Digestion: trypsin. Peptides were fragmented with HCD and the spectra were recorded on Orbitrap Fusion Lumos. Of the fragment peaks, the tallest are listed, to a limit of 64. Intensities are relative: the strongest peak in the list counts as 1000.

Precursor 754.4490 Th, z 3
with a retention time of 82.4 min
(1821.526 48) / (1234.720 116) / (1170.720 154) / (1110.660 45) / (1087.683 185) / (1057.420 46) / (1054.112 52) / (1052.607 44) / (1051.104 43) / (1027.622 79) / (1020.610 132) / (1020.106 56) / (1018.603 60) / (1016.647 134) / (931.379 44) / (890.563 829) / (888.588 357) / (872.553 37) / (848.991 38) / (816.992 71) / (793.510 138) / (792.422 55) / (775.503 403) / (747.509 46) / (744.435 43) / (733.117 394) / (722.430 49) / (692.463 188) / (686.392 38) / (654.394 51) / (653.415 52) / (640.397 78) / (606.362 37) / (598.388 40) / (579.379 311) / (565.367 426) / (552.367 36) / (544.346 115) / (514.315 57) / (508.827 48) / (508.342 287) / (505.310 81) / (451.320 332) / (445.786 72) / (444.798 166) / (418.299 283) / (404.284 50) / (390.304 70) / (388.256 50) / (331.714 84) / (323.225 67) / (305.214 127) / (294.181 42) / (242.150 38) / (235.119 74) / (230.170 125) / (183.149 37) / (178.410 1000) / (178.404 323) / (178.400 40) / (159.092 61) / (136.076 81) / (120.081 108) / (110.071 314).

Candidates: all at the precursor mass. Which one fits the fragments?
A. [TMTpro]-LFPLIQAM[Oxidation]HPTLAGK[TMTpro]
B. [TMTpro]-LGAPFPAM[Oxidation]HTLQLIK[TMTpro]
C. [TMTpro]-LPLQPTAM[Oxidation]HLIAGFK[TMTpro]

[TMTpro]-LFPLIQAM[Oxidation]HPTLAGK[TMTpro], choice A. Number of matched b and y ions: 18 for A, 2 for B and 3 for C.

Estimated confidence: 0.99
Annotation:
* 451.320 = y1
* 508.342 = y2
* 579.379 = y3
* 692.463 = y4
* 793.510 = y5
* 890.563 = y6
* 445.786 = y6(2+)
* 1027.622 = y7
* 514.315 = y7(2+)
* 848.991 = y13(2+)
* 418.299 = b1
* 565.367 = b2
* 775.503 = b4
* 888.588 = b5
* 1016.647 = b6
* 1087.683 = b7
* 1234.720 = b8
* 686.392 = b9(2+)
* 388.256 = y5-H2O(2+)
* 872.553 = y6-H2O
* 505.310 = y7-H2O(2+)
* 1110.660 = y8-CH4SO
* 816.992 = y13-CH4SO(2+)
* 1170.720 = b8-CH4SO
* 390.304 = a1
* 747.509 = a4
* 733.117 = parent-CH4SO(3+)
* 235.119 = internal-HP
* 242.150 = internal-IQ
* 110.071 = H immonium
* 120.081 = F immonium
* 305.214 = cleaved tag